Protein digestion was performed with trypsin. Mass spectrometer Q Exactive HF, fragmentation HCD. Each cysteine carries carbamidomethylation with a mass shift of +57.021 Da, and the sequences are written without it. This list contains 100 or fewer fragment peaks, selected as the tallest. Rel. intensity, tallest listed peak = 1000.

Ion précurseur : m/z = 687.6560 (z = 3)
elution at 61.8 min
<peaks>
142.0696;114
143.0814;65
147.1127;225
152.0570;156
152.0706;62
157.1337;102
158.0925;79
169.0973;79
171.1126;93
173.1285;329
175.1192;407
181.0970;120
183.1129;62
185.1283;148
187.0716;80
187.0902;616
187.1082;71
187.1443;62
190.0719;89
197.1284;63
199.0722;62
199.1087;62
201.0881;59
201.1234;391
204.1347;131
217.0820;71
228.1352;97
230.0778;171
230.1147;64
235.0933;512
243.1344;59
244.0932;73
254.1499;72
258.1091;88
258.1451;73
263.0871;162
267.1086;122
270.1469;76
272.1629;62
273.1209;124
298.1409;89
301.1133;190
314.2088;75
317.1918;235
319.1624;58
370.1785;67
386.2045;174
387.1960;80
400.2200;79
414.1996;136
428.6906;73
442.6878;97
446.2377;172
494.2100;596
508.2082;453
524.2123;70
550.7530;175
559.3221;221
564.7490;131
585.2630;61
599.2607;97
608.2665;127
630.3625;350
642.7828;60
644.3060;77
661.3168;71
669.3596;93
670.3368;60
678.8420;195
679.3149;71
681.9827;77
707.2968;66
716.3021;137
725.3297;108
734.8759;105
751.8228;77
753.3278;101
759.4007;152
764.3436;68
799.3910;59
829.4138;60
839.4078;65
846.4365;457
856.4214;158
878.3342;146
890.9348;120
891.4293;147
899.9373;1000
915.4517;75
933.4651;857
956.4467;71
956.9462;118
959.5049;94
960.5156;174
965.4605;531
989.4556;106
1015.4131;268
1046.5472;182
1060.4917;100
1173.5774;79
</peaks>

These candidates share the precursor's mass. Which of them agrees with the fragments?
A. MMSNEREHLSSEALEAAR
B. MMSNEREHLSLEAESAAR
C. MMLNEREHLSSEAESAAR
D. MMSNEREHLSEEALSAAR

Choice A, MMSNEREHLSSEALEAAR. b and y ions that find a matching peak: 21 for A, 16 for B, 5 for C and 16 for D.

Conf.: near certain, 99%
Peak annotations:
- 175.1192: y1
- 317.1918: y3
- 446.2377: y4
- 559.3221: y5
- 630.3625: y6
- 759.4007: y7
- 846.4365: y8
- 933.4651: y9
- 1046.5472: y10
- 734.8759: y13^2
- 799.3910: y14^2
- 856.4214: y15^2
- 899.9373: y16^2
- 965.4605: y17^2
- 263.0871: b2
- 1015.4131: b8
- 508.2082: b8^2
- 564.7490: b9^2
- 608.2665: b10^2
- 716.3021: b12^2
- 751.8228: b13^2
- 158.0925: y1-17
- 829.4138: y8-17
- 915.4517: y9-18
- 890.9348: y16-18^2
- 891.4293: y16-17^2
- 956.4467: y17-18^2
- 956.9462: y17-17^2
- 599.2607: b10-18^2
- 642.7828: b11-18^2
- 707.2968: b12-18^2
- 235.0933: a2
- 681.9827: prec-17^3
- 143.0814: int AA
- 157.1337: int AL-28
- 173.1285: int LS-28
- 183.1129: int LS-18
- 185.1283: int AL
- 199.0722: int SE-18
- 201.0881: int EA
- 201.1234: int LS
- 217.0820: int SE
- 243.1344: int LE
- 244.0932: int NE
- 267.1086: int EH